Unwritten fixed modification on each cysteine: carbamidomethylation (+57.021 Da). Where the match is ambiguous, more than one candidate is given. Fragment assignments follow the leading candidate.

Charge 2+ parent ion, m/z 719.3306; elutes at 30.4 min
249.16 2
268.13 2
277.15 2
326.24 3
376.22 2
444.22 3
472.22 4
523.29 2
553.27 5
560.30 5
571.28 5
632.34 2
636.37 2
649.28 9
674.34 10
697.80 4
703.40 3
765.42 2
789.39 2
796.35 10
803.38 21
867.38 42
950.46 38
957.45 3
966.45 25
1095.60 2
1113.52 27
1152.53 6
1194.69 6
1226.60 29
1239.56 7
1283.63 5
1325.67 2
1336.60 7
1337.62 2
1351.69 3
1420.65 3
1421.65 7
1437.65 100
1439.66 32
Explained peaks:
| m/z | ion |
|---|---|
| 649.28 | y5 |
| 796.35 | y6 |
| 867.38 | y7 |
| 966.45 | y8 |
| 1152.53 | y9 |
| 1239.56 | y10 |
| 1336.60 | y11 |
| 472.22 | b4 |
| 789.39 | b7 |
| 268.13 | b3-H2O |
| 553.27 | b5-H2O |
| 444.22 | a4 |
| 1437.65 | precursor |
Putative IDs:
1) TPSWVAFTDEER (prob. 0.99)
Formula: C64H92N16O22
Precursor error: -7.3 ppm
Bonds covered: 7 of 11
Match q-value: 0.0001
Source protein: Endoplasmic reticulum chaperone BiP (PDIGIT_LOCUS5104, A0A9W4U9G3)
Protein positions: 85-96
Taxon: Periconia digitata
Observed mass: 1436.647 Da

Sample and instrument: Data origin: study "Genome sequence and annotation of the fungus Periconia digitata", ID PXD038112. Taxonomy: Periconia digitata. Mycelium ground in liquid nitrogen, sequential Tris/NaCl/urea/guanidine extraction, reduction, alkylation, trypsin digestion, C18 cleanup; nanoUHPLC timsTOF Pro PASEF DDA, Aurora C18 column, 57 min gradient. The sample: strain: Y3 (CNCM I-4278); material: mycelium. enzyme=trypsin. The data come from timsTOF Pro.